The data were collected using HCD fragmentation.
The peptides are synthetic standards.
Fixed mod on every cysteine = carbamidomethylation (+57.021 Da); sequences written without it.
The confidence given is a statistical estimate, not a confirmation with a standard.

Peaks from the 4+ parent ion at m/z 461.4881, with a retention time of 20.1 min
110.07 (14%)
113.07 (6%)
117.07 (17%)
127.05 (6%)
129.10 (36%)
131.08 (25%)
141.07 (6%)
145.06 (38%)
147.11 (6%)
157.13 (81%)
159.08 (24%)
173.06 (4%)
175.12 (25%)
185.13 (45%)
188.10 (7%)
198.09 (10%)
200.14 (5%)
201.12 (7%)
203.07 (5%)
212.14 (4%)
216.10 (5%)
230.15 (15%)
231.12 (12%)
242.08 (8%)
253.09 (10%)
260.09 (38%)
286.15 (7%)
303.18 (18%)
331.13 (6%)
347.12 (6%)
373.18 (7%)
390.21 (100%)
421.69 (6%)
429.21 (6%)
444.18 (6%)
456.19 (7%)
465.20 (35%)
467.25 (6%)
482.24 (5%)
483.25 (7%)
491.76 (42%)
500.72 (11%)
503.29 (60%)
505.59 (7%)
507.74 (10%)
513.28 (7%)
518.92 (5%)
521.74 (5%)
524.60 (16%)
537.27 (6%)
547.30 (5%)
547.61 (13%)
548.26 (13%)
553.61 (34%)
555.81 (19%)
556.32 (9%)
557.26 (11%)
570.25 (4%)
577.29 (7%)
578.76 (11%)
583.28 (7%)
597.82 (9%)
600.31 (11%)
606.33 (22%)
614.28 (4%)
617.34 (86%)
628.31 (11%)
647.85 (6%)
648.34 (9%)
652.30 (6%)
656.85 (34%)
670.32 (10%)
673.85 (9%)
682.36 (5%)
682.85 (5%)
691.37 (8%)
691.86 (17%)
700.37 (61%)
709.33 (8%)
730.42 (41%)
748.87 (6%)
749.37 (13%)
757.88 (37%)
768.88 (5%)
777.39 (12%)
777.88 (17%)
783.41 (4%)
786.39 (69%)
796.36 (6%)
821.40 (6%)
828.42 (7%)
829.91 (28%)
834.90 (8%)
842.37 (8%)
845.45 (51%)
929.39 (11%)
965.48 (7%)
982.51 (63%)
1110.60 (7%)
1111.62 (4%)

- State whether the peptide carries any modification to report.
  No, none to report.

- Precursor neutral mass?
  That works out to 1841.923 Da: (m/z − 1.00728) × 4.

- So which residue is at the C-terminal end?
  That is arginine (R).

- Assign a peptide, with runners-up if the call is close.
  LASGDSTTKHDLNLSQR
Confidence in the match: 0.99
Not ruled out: nothing close

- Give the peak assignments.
  110.07 → immonium H
117.07 → internal-SG-CO
127.05 → internal-SG-H2O
131.08 → internal-AS-CO
141.07 → internal-AS-H2O
145.06 → internal-SG
157.13 → a2
159.08 → internal-AS
173.06 → internal-GD
175.12 → y1
185.13 → b2
188.10 → internal-SQ-CO
198.09 → internal-SQ-H2O
201.12 → internal-LS
203.07 → internal-DS
212.14 → internal-TK-H2O
216.10 → internal-SQ
230.15 → internal-TK
242.08 → internal-SGD-H2O
253.09 → internal-HD
260.09 → internal-SGD
286.15 → y2-NH3
303.18 → y2
331.13 → internal-ASGD
347.12 → internal-SGDS
373.18 → y3-NH3
390.21 → y3
467.25 → y12+++
482.24 → internal-TKHD
491.76 → y8++
503.29 → y4
505.59 → y13+++
524.60 → y14+++
547.30 → y9-NH3++
553.61 → y15+++
555.81 → y9++
557.26 → b11++
577.29 → y16+++
597.82 → y10-NH3++
600.31 → y5-NH3
606.33 → y10++
614.28 → b7-H2O
617.34 → y5
647.85 → y11-H2O++
648.34 → y11-NH3++
656.85 → y11++
691.37 → y12-H2O++
691.86 → y12-NH3++
700.37 → y12++
730.42 → y6
748.87 → y13-H2O++
749.37 → y13-NH3++
757.88 → y13++
777.39 → y14-H2O++
777.88 → y14-NH3++
786.39 → y14++
821.40 → y15-NH3++
828.42 → y7-NH3
829.91 → y15++
845.45 → y7
965.48 → y8-NH3
982.51 → y8
1110.60 → y9